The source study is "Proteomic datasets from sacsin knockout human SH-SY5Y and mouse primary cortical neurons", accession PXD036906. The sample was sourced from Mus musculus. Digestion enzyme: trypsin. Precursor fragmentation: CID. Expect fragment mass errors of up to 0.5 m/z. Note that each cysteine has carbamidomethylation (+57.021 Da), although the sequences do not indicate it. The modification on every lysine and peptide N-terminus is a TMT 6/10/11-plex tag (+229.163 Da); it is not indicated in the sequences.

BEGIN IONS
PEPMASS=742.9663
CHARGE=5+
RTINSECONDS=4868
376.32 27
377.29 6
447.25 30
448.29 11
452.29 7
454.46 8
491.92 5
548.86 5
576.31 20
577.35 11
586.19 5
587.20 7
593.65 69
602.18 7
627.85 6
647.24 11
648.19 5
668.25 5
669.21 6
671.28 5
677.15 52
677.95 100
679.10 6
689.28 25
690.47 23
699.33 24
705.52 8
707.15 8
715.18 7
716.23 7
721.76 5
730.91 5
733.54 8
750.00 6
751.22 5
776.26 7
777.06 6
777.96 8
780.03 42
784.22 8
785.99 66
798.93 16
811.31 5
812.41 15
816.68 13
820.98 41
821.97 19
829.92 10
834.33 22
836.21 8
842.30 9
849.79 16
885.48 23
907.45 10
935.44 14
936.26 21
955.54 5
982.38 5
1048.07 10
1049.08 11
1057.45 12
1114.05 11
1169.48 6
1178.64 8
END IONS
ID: GEGESPPVNGTDEAAGATGDAIEPAPPSQEAEAK isolated at M+3
Est. probability: 0.85
Alternative assignments: something unlisted, probability 0.15
Mods: only the fixed ones
Monoisotopic mass: 3706.7852 Da
Matched intensity: 30%
Taxon: Mus musculus
Observed mass: 3709.795 Da (M+3 peak)
Residues whose order the peaks leave open: G1-E4, P6-V8, N9-A15, G16-T18, G19-A21, I22-A25, P26-E30
Assignments: y1 at 376.32 | y2 at 447.25 | y3 at 576.31 | y4 at 647.24 | y9²⁺ at 593.65 | b4 at 602.18 | b5 at 689.28 | b8 at 982.38 | b15²⁺ at 820.98 | b18²⁺ at 935.44 | b21²⁺ at 1057.45 | b5-H2O at 671.28 | b21-H2O²⁺ at 1048.07 | y1 iso1 at 377.29 | y2 iso1 at 448.29 | y4 iso1 at 648.19